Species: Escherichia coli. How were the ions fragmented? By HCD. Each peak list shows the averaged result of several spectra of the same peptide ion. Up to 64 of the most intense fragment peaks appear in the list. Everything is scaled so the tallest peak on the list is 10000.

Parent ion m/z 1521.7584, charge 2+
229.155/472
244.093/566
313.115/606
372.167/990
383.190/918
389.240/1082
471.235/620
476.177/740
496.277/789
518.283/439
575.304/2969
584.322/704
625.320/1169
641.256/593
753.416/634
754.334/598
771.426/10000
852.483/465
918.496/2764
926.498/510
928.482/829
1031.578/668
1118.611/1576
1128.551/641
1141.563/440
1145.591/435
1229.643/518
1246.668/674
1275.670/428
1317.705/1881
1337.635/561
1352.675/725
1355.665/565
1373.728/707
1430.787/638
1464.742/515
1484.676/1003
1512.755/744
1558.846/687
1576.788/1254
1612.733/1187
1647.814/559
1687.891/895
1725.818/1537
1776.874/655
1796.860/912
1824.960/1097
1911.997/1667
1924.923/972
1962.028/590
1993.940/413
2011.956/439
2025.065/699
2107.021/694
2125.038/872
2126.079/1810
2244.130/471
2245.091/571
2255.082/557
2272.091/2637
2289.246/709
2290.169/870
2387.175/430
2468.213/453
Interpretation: DQSYFLYTLSHEQIAQSLFPVGELEK, probability 99%
Mods: none
Elemental formula: C140H208N32O44
Protein: tRNA-specific 2-thiouridylase MnmA (mnmA, P25745)
Protein positions: 150-175
Order taken from the database: D1-Q2, S3-F5, Y7-T8, P20-V21, L24-K26
Annotation:
389.240,y3
518.283,y4
575.304,y5
771.426,y7
918.496,y8
1031.578,y9
1118.611,y10
1246.668,y11
1317.705,y12
1430.787,y13
1558.846,y14
1687.891,y15
1824.960,y16
1911.997,y17
2025.065,y18
244.093,b2
641.256,b5
754.334,b6
1484.676,b12
1612.733,b13
1725.818,b14
1796.860,b15
1924.923,b16
2011.956,b17
2125.038,b18
2272.091,b19
2468.213,b21
753.416,y7-H2O
1229.643,y11-NH3
313.115,b3-H2O
476.177,b4-H2O
1337.635,b11-H2O
1993.940,b17-H2O
2107.021,b18-H2O
2255.082,b19-NH3
1512.755,p-H2O^2+
383.190,internal PVGE
496.277,internal PVGEL
625.320,internal PVGELE